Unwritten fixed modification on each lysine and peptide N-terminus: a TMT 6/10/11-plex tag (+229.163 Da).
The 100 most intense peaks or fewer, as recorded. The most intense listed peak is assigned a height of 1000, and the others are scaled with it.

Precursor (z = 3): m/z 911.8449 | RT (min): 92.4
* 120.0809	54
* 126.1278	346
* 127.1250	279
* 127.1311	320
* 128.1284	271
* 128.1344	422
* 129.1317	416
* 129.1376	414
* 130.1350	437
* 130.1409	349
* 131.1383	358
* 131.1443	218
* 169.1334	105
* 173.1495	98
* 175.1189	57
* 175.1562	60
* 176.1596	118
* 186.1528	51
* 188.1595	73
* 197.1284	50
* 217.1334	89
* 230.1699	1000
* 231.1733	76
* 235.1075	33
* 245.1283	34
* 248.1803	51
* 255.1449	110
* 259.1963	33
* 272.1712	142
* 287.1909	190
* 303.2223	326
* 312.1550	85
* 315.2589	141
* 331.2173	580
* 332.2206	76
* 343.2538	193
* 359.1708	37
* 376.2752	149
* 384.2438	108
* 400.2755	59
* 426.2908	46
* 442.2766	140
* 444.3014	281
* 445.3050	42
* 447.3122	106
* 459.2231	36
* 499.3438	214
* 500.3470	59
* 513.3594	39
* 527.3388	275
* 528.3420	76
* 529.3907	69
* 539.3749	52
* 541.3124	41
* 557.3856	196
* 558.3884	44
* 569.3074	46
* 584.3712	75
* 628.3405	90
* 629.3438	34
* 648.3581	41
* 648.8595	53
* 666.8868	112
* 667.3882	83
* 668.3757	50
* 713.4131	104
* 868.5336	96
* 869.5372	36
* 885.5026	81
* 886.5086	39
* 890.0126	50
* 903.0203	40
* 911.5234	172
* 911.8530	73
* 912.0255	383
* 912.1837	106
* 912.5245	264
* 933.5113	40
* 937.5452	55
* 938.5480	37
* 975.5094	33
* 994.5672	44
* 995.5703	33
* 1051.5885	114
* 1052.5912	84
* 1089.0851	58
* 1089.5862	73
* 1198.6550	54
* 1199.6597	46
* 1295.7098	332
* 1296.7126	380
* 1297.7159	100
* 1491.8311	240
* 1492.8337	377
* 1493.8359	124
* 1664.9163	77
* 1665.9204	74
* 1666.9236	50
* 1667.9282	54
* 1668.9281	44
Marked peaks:
  120.0809 F immonium
  126.1278 reporter ion
  127.1250 reporter ion
  127.1311 reporter ion
  128.1284 reporter ion
  128.1344 reporter ion
  129.1317 reporter ion
  129.1376 reporter ion
  130.1350 reporter ion
  130.1409 reporter ion
  131.1383 reporter ion
  131.1443 reporter ion
  230.1699 tag ion
  231.1733 tag ion M+1
  312.1550 PVD internal
  315.2589 a1
  343.2538 b1
  376.2752 y1
  426.2908 b2-H2O
  444.3014 b2
  445.3050 b2 M+1
  447.3122 y2
  459.2231 PVDF internal
  529.3907 a3
  539.3749 b3-H2O
  557.3856 b3
  558.3884 b3 M+1
  584.3712 y3
  666.8868 y7++
  667.3882 y7++ M+1
  713.4131 y4
  868.5336 b6
  869.5372 b6 M+1
  911.8530 prec+++
  912.1837 prec+++ M+1
  912.5245 prec+++ M+2
  933.5113 y12++
  975.5094 y6
  1089.0851 y15++
  1089.5862 y15++ M+1
Possible sequences:
1) ITLPVDFVTADKFDEHAK	near certain
Share of listed intensity explained: 53% | Neutral mass: 2732.513 Da | Order not fixed by the main ion series: P4-D6, F7-D11, F13-D14
Further peaks fit a co-eluting peptide: TPVPFGGPLVGEAVPR (2+), giving y1 175.1189, y2 272.1712, y4 442.2766, b3 527.3388, y6 628.3405, b7 885.5026, y9 937.5452, y10 994.5672, y11 1051.5885, y12 1198.6550, y13 1295.7098, y15 1491.8311

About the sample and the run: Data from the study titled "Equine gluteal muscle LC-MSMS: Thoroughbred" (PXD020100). The sample was taken from Equus caballus. The proteins underwent trypsin digestion. Acquisition was done on Q Exactive HF.